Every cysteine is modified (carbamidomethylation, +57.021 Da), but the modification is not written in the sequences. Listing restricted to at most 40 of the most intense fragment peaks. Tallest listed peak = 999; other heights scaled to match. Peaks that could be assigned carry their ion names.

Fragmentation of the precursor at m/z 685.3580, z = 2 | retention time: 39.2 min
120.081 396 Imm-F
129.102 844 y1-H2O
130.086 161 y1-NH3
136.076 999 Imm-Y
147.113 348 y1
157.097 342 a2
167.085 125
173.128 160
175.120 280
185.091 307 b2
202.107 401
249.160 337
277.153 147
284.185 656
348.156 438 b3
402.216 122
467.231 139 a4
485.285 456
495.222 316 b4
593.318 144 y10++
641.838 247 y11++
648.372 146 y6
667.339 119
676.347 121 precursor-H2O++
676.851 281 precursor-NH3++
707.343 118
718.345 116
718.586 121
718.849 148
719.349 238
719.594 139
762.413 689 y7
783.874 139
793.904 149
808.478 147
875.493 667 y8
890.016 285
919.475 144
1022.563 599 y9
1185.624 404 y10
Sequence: SPYFINTSKGQK
Posterior probability: 99%
Other possibilities: none found
Modified residues: none; Monoisotopic mass: 1368.7038 Da; Intensity explained: 63%; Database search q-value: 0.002; Neutral mass: 1368.701 Da; Peptide ends: one end was not made by the enzyme; Residues the ladder does not order: T7-Q11

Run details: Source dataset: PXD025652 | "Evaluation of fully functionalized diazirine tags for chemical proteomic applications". Origin (species): Homo sapiens. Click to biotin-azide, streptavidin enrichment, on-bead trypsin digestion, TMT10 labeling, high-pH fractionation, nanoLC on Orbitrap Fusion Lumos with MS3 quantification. Protease for the digest: trypsin. Instrument: Orbitrap Fusion Lumos (fragmentation by HCD).